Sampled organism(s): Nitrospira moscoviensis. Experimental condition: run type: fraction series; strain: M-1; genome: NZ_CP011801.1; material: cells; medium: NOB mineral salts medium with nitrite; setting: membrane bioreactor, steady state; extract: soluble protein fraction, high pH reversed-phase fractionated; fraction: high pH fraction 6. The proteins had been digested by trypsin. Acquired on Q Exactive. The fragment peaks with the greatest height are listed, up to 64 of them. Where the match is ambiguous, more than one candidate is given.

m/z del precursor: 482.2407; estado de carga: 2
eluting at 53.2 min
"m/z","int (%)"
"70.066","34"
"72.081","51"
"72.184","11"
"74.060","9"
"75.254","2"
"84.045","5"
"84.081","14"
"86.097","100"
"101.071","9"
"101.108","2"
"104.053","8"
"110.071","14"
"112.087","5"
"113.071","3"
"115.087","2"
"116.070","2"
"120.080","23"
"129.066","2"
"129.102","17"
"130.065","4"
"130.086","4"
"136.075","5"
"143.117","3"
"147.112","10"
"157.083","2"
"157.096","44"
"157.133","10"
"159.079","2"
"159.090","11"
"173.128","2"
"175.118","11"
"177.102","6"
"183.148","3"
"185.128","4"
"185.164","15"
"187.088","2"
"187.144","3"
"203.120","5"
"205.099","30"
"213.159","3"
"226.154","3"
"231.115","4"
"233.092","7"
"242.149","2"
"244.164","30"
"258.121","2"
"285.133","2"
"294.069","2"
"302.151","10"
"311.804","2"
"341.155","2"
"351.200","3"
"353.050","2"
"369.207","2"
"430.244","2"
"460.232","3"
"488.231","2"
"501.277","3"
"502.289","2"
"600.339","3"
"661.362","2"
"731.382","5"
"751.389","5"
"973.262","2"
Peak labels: y1 = 147.112, y2 = 244.164, y3 = 430.244, y4 = 501.277, y5 = 600.339, y6 = 731.382, b2 = 233.092, y1-18 = 129.102, y1-17 = 130.086, y2-18 = 226.154, a1 = 74.060, a2 = 205.099, int(MVA) = 302.151, int(MVAW) = 488.231, immonium P = 70.066, immonium V = 72.081, immonium K-17 = 84.081, immonium K = 101.108, immonium M = 104.053, immonium W = 159.090
Leading candidate: TMMVAWPK (almost certain)
Chemical formula: C44H70N10O10S2
Calculated mass: 962.4718 Da
Error: -5.1 ppm
Cleavages seen: 6 of 7
Source protein: Uncharacterized protein (NITMOv2_0482, A0A0K2G7J4)
Protein positions: 152-159
Protein's organism: Nitrospira moscoviensis
Observed mass: 962.467 Da
Order not shown by the fragments: T1-M2